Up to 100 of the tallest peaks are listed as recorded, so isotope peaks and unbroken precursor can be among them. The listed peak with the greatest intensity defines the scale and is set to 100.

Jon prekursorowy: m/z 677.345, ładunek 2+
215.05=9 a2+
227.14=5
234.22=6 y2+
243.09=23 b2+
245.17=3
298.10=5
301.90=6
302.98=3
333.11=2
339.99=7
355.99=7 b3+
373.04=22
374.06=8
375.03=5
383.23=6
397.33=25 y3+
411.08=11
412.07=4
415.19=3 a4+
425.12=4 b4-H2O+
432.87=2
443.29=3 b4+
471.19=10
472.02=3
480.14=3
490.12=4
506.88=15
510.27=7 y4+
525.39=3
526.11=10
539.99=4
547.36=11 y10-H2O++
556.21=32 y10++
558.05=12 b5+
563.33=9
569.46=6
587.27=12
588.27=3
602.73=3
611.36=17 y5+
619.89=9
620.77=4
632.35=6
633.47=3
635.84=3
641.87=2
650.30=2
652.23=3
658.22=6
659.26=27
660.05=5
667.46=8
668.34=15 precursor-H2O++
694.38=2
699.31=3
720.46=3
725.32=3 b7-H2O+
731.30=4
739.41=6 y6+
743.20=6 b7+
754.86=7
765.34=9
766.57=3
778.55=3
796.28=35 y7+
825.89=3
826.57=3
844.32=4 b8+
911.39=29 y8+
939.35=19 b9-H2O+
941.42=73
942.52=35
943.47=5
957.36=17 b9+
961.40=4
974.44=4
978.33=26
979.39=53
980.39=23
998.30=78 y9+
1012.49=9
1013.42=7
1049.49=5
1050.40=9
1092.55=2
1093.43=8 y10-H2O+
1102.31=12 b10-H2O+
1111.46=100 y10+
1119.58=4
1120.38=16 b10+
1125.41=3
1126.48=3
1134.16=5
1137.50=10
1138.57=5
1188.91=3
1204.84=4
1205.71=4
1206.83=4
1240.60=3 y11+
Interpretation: LELSDGQTLYSK (prob. 0.99)
Modifications: none | Formula: C59H96N14O22 | Calculated mass: 1352.6824 Da | Explained intensity: 46% | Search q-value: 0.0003 | Order not shown by the fragments: S11-K12

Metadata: Taxonomy: Oryza sativa. Experimental condition: material: undifferentiated cultured cells; extract: tryptic digest; fraction: IEF fraction 1. The peptides come from proteins digested with trypsin. MS instrument: LTQ Orbitrap. Fragment masses are of low resolution, good to about 0.5 m/z.